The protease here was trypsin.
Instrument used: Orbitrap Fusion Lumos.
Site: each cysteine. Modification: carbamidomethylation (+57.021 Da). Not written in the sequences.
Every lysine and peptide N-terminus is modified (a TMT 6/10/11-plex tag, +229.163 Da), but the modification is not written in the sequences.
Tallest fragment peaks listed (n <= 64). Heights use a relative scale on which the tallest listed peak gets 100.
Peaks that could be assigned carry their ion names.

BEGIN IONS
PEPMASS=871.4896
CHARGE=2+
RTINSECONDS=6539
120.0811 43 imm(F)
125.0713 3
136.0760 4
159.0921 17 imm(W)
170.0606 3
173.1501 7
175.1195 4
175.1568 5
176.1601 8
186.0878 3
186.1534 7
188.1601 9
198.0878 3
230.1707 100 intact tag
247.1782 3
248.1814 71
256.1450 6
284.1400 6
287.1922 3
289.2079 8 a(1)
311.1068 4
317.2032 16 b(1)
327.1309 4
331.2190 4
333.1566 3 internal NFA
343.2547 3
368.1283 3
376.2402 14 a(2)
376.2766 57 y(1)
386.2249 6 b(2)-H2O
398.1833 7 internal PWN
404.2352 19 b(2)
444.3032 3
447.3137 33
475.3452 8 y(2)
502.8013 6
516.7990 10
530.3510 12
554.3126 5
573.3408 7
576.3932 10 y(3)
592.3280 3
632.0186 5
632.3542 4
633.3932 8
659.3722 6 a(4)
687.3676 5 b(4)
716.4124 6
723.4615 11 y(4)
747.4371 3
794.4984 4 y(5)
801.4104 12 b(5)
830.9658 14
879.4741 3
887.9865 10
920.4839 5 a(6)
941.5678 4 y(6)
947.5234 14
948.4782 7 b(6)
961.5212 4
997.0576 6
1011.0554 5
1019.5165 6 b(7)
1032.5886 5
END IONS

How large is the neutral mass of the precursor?
1740.965 Da, from (m/z − 1.00728) × 2.

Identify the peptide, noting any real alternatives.
#1 SSPWNFAFTVK (firm)

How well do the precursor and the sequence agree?
The calculated m/z comes out at 871.4875, for an error of +2.4 ppm.

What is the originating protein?
Band 4.1-like protein 1 (Epb41l1, Q9Z2H5), residues 164 to 174.

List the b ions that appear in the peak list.
b1, b2, b4, b5, b6 and b7.

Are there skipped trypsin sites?
It has none.